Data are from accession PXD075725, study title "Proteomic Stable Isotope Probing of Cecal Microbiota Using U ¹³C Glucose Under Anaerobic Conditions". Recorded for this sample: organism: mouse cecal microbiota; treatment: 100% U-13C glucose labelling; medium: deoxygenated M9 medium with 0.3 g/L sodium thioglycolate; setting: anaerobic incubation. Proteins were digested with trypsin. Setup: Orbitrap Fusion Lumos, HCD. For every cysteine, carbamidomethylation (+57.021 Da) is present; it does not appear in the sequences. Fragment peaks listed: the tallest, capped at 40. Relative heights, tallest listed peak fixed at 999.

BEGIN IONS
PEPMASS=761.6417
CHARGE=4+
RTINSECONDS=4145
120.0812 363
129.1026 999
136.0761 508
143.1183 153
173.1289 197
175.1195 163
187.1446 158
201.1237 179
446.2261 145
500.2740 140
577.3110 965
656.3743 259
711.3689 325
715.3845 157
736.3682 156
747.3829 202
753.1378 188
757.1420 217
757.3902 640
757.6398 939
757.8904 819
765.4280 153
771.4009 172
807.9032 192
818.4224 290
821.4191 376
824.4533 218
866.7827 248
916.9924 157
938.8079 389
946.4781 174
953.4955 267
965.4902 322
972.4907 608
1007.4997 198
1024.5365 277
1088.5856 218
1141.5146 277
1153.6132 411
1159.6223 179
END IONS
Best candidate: KTTDIRPIWCEVDYLPGPHGTAIFTR
Confidence: 90%
Calculated monoisotopic mass: 3042.5386 Da
Precursor mass error: -0.3 ppm
Explained intensity: 54%
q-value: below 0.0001
Neutral mass: 3042.538 Da
Assignments: y_11²⁺ 577.3110 | precursor-NH3⁴⁺ iso1 757.6398 | precursor-NH3⁴⁺ iso2 757.8904 | precursor-NH3⁴⁺ 757.3902 | y_25³⁺ 972.4907 | Imm-Y 136.0761 | y_11 1153.6132 | y_24³⁺ 938.8079 | Imm-F 120.0812 | y_22³⁺ 866.7827 | precursor-H2O⁴⁺ 757.1420 | b_13²⁺ 807.9032 | y_1 175.1195 | y_13²⁺ 715.3845 | y_7 765.4280 | b_4 446.2261 | y_9²⁺ 500.2740
Probable second peptide in the scan: DSENPLRAEEIAEITQFTSK/3 at m/z 760.04, with y_6 711.3689 | y_7 824.4533 | y_8 953.4955 | y_9 1024.5365 | b_10 1141.5146